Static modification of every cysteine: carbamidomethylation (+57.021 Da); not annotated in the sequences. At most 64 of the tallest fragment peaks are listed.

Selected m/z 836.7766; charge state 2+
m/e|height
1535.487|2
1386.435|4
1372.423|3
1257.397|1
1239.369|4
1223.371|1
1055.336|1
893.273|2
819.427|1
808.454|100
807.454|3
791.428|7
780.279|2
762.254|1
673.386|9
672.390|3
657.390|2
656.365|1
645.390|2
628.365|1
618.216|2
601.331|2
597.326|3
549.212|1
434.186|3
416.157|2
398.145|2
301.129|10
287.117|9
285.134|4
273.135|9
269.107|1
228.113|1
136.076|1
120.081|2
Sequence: HYDSDCDCADFHM (confident, 99%)
Mods: only the fixed ones; Formula: C67H89N19O26S3; Monoisotopic mass: 1671.5388 Da; Precursor mass error: -0.1 ppm; Bonds covered: 9 of 12; From protein: Gamma-crystallin S (CRYGS, P06504); Residues: 20-32; Organism: Bos taurus
Annotated peaks: {"301.129": "b2+", "287.117": "y2+", "273.135": "a2+", "1239.369": "b10+", "1386.435": "b11+", "434.186": "y3+", "1372.423": "y11+", "398.145": "b3-H2O+", "120.081": "imm(F)", "618.216": "b5+", "1535.487": "y12+", "416.157": "b3+", "780.279": "y6+", "893.273": "b7+", "136.076": "imm(Y)", "269.107": "y2-H2O+", "1257.397": "y10+", "762.254": "b12++", "1055.336": "y8+", "549.212": "y4+"}

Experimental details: Sample source (organism): Bos taurus. Sample details: material: lens cortex (laser capture microdissected). Digestion of the proteins employed trypsin. Instrument: Q Exactive Plus (fragmentation by HCD).